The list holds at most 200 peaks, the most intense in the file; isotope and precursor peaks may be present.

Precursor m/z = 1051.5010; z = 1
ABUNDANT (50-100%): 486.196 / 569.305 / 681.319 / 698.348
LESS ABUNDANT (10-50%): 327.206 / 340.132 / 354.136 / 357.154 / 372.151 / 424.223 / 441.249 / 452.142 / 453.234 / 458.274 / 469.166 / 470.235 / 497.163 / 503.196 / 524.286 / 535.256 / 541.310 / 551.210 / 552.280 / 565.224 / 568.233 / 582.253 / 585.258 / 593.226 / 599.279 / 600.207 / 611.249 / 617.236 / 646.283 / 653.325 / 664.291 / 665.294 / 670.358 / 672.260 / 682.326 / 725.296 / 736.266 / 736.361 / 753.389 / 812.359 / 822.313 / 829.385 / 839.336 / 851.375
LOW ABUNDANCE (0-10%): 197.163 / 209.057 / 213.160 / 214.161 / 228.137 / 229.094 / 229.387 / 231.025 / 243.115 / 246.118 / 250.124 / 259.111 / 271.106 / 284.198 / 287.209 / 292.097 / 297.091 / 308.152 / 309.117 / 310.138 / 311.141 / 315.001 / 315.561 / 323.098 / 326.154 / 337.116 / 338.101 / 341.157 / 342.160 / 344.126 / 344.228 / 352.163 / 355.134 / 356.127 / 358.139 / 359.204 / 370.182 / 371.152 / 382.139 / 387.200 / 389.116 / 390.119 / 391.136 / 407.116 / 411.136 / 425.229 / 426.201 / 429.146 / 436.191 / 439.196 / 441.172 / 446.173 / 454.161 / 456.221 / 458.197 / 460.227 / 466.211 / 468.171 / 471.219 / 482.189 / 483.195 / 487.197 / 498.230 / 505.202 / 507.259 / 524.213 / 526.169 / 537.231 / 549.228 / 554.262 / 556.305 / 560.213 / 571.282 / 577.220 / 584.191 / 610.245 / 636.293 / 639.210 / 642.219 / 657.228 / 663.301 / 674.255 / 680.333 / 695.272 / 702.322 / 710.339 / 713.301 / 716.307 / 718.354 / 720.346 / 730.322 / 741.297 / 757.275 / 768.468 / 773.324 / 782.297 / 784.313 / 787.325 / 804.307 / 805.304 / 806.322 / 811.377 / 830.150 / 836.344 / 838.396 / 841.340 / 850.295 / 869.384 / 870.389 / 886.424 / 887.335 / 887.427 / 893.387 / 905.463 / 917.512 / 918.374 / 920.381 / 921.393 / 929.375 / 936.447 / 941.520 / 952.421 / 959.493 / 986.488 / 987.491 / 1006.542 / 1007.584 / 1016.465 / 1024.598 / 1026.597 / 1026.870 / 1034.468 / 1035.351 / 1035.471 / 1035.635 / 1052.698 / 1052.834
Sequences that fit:
1. VINNQEMGF 99%
Mods: none
Mass error: +12.6 ppm
Matched intensity: 46%
Cleavages seen: 8 of 8
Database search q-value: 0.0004
Taxon: Homo sapiens
Observed mass: 1050.494 Da
Fragment assignments:
b6+ 698.348
b5+ 569.305
internal NNQE 486.196
b6-NH3+ 681.319
b5-NH3+ 552.280
b4+ 441.249
internal NQE 372.151
b7+ 829.385
internal NNQ 357.154
y5+ 611.249
y6+ 725.296
b7-NH3+ 812.359
b6-NH3+ iso1 682.326
internal INNQ 470.235
y5-H2O+ 593.226
a5+ 541.310
b3+ 327.206
b4-NH3+ 424.223
a6+ 670.358
internal NQE-H2O 354.136
y7+ 839.336
internal NQEM 503.196
y7-NH3+ 822.313
p-NH3+ 1034.468
b8+ 886.424
y4+ 483.195
internal NNQE iso1 487.197
internal NQE-H2O iso1 355.134
b8-NH3+ 869.384
b2+ 213.160
b6-H2O+ 680.333
b4-NH3+ iso1 425.229
internal QEMG 446.173
b8+ iso1 887.427
p-NH3+ iso1 1035.471
b7-H2O+ 811.377
y8+ 952.421
b8-NH3+ iso1 870.389
b2+ iso1 214.161

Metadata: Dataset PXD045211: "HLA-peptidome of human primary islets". Source species: Homo sapiens. Conditions of this sample: material: pancreatic islets; clinical group: non-diabetic donor; treatment: none (untreated); extract: HLA class I-bound peptides (W6/32 immunoprecipitation). Proteolytic digestion was not part of the sample preparation. Source instrument: timsTOF SCP.